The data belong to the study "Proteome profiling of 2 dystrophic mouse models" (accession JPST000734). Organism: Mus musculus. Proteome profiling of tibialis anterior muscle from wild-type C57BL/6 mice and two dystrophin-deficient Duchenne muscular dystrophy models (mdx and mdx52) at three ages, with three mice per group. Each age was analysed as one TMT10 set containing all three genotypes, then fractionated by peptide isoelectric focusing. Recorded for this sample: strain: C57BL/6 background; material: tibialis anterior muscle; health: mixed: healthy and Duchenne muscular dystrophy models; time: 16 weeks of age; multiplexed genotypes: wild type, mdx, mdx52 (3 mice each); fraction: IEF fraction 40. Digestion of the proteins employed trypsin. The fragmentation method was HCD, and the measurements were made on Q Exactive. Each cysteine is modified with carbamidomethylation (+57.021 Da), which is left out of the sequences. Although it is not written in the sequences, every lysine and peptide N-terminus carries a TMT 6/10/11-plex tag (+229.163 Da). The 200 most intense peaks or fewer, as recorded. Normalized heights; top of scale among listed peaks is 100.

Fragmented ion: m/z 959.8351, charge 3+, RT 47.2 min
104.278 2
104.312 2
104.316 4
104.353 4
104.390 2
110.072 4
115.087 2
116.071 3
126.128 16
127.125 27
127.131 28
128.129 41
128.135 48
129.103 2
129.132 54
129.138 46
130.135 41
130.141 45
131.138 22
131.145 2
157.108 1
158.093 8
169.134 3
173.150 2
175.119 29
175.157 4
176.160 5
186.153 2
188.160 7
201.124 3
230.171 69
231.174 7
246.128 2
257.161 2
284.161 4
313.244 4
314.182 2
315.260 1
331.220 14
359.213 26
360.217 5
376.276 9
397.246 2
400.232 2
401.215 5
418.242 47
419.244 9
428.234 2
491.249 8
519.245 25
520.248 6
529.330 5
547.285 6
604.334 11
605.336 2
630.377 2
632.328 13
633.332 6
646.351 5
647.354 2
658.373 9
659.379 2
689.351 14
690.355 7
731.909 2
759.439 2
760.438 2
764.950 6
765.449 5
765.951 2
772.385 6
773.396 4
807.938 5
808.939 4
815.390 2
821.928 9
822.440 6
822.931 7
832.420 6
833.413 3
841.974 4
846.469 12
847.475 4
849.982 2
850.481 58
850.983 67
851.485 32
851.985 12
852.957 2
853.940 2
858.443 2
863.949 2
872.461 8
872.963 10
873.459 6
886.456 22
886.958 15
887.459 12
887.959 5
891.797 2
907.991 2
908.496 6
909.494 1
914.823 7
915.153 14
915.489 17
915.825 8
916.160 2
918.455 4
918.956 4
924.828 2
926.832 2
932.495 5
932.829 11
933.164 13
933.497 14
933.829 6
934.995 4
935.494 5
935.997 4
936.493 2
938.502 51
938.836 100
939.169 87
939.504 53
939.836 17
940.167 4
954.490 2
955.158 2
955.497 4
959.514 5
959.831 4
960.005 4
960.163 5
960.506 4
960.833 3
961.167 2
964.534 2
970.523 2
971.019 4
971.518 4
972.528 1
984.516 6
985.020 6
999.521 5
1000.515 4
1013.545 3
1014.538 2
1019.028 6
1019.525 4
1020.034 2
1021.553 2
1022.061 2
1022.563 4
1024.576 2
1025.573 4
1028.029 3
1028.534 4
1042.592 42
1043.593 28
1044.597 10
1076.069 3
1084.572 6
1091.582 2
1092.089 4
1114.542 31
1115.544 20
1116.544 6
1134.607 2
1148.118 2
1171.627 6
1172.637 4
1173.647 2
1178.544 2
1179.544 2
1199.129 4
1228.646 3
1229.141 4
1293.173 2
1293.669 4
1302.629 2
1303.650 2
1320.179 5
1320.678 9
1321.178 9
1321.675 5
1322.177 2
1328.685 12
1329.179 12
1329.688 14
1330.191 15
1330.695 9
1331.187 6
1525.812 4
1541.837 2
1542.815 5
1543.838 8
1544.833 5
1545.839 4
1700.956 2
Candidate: ECLGM[+15.9949]NLDGNKEPVSLVESGVR
Est. probability: 99%
Other contenders: none
Monoisotopic mass: 2876.4778 Da
Explained intensity: 70%
Species: Mus musculus
Measured neutral mass: 2876.483 Da
Residues whose order the peaks leave open: G9-N10, P13-V14, S19-V21
Explained peaks:
ion	m/z
y1	175.119
y4	418.242
y5	547.285
y6	646.351
y7	759.439
y8	846.469
y10	1042.592
y11	1171.627
y12++	764.950
y14++	850.481
y15++	907.991
y16++	964.534
y17++	1021.553
b1	359.213
b2	519.245
b3	632.328
b4	689.351
b8	1178.544
b11++	853.940
b12++	918.455
y1-H2O	157.108
y1-NH3	158.093
y2-NH3	257.161
y3-NH3	314.182
y4-H2O	400.232
y4-NH3	401.215
y10-H2O	1024.576
y10-NH3	1025.573
y14-NH3++	841.974
b5-CH4SO	772.385
b7-CH4SO	999.521
b8-CH4SO	1114.542
a1	331.220
a2	491.249
a3	604.334
parent-CH4SO+++	938.502
parent+++	959.831
internal PVS	284.161
internal PVSL	397.246
internal GNK	529.330
internal GNKE	658.373
whole tag	230.171
tag reporter	126.128
tag reporter	127.125
tag reporter	127.131
tag reporter	128.129
tag reporter	128.135
tag reporter	129.132
tag reporter	129.138
tag reporter	130.135
tag reporter	130.141
tag reporter	131.138
tag reporter	131.145
whole tag isotope	231.174
b1 isotope	360.217
y4 isotope	419.244
b2 isotope	520.248
a3 isotope	605.336
b3 isotope	633.332
y6 isotope	647.354
internal GNKE isotope	659.379
b4 isotope	690.355
y7 isotope	760.438
y12++ isotope	765.449
y12++ 2nd isotope	765.951
y8 isotope	847.475
y14++ isotope	850.983
y14++ 2nd isotope	851.485
y14++ 3rd isotope	851.985
b12++ isotope	918.956
parent-CH4SO+++ isotope	938.836
parent-CH4SO+++ 2nd isotope	939.169
parent-CH4SO+++ 3rd isotope	939.504
parent+++ isotope	960.163
y17++ isotope	1022.061
y10 isotope	1043.593
y10 2nd isotope	1044.597
b8-CH4SO isotope	1115.544
b8-CH4SO 2nd isotope	1116.544
y11 isotope	1172.637
y11 2nd isotope	1173.647
b8 isotope	1179.544